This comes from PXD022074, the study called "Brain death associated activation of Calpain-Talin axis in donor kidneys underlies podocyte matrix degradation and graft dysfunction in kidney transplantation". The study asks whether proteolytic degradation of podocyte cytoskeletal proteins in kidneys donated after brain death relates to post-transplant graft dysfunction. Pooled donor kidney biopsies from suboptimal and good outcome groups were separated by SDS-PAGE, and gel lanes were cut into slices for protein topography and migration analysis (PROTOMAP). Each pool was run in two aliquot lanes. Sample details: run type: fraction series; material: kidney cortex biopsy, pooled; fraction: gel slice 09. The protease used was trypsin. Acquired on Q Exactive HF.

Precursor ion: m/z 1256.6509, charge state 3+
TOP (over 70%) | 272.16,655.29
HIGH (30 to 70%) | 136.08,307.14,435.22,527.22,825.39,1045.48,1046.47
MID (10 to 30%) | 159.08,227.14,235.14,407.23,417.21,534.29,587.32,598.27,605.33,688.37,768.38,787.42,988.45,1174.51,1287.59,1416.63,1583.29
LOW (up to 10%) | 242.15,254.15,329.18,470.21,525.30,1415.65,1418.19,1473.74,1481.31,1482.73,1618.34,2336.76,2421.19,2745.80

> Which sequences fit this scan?
SAIYVATVETLAQLHSLNIQSLQLEGYGIGAGYC(+57.02)K, very high, 99%

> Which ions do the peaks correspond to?
307.14: y(2) +C(+57.02)K
470.21: y(3) +Y
527.22: y(4) +G
598.27: y(5) +A
655.29: y(6) +G
768.38: y(7) +I
825.39: y(8) +G
988.45: y(9) +Y
1045.48: y(10) +G
1174.51: y(11) +E
1287.59: y(12) +L
1415.65: y(13) +Q
2421.19: y(22)
159.08: b(2) +SA
272.16: b(3) +I
435.22: b(4) +Y
534.29: b(5) +V
605.33: b(6) +A
1473.74: y(27)-17^2
254.15: b(3)-18
417.21: b(4)-18
587.32: b(6)-18
688.37: b(7)-18
787.42: b(8)-18
407.23: a(4)
242.15: internal QL
329.18: internal IQS
136.08: imm(Y)